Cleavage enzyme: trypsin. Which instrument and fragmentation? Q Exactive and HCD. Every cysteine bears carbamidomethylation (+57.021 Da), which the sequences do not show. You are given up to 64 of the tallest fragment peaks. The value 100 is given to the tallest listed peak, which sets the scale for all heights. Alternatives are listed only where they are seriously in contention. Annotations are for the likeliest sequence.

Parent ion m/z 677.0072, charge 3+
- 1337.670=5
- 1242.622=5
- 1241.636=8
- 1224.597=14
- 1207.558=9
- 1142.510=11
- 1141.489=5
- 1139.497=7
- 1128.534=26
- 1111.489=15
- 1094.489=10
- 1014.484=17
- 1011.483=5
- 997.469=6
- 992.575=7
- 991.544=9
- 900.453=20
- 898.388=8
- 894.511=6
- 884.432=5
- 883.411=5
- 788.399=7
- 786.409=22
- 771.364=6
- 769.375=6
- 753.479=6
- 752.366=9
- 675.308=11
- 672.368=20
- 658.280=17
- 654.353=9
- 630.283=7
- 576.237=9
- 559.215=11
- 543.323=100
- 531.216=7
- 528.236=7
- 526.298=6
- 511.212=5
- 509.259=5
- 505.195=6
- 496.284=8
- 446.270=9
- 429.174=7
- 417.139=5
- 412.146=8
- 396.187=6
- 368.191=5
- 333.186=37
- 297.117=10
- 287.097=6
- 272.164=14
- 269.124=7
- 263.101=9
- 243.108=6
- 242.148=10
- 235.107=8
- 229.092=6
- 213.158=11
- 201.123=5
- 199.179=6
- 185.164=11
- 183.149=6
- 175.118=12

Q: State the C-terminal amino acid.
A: Residue: arginine (R).

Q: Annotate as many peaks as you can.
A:
y5	543.323
y3	333.186
y10	1128.534
y7	786.409
y8	900.453
y6	672.368
y9	1014.484
b7-NH3	658.280
y11-NH3	1224.597
y5^2	272.164
y1	175.118
b7	675.308
VI-CO internal	185.164
VI internal	213.158
b6-NH3	559.215
AAV internal	242.148
b6	576.237
b2	263.101
y4	446.270
y6-H2O	654.353
a2	235.107
y11	1241.636
b8	788.399
b5	505.195
y5-NH3	526.298
y9-NH3	997.469
y7-NH3	769.375
b8-NH3	771.364
GNA internal	243.108
NN internal	229.092
DGN internal	287.097
y8-NH3	883.411
b4-NH3	417.139
y12-NH3	1337.670

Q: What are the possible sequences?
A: FDGNAAVIINNNNEPLGTR (99%)

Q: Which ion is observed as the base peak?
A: m/z 543.323: y5, the last 5 residues (PLGTR), charge 1+.